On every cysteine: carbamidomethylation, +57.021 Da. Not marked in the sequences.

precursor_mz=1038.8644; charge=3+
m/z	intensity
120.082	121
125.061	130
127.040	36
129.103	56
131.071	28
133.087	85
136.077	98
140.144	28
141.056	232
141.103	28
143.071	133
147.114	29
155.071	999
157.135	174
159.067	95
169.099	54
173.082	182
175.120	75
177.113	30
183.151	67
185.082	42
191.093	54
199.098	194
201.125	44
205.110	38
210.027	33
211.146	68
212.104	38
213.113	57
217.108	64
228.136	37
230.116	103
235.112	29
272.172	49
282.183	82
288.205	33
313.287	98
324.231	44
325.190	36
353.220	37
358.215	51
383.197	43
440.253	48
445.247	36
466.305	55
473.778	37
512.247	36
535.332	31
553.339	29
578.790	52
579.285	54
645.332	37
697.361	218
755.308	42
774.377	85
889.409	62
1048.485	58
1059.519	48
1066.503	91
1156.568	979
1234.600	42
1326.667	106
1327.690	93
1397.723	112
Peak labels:
y1: 175.120
y2: 272.172
y6: 645.332
y7: 774.377
y8: 889.409
y10: 1059.519
y11: 1156.568
y11++: 578.790
y13: 1326.667
y14: 1397.723
b2: 235.112
b7: 755.308
b10: 1066.503
b12: 1234.600
b10-H2O: 1048.485
int VAG: 228.136
int IPA: 282.183
int GIPG: 325.190
int PALA: 353.220
int PGLD: 383.197
int PALAL: 466.305
int PALALS: 553.339
F immonium: 120.082
Best match: SFASQSM[+15.9949]PTIPALALSVAGIPGLDEANTSPR (probable, 90%)
Molecular formula: C135H220N36O46S | Explained intensity: 37% | Cleavages seen: 13 of 30 | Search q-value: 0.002 | From protein: Dedicator of cytokinesis protein 2 (DOCK2, Q92608) | Position in protein: 1752-1782 | Protein's organism: Homo sapiens | Neutral mass: 3113.571 Da | Peptide ends: one end was not made by the enzyme | Residues the ladder does not order: S1-F2, A3-M7, P8-I10, P11-A12, L13-V17, G19-I20, G22-L23, A26-S29

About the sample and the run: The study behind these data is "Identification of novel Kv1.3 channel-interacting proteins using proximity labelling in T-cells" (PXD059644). Sample from Homo sapiens. Sample conditions: strain: Jurkat clone E6-1; material: cells; medium: RPMI-1640 with 10% FBS. The proteins had been digested by trypsin. These spectra were measured on Q Exactive. Fragments with a clear isotope pattern were recalculated as singly charged ions.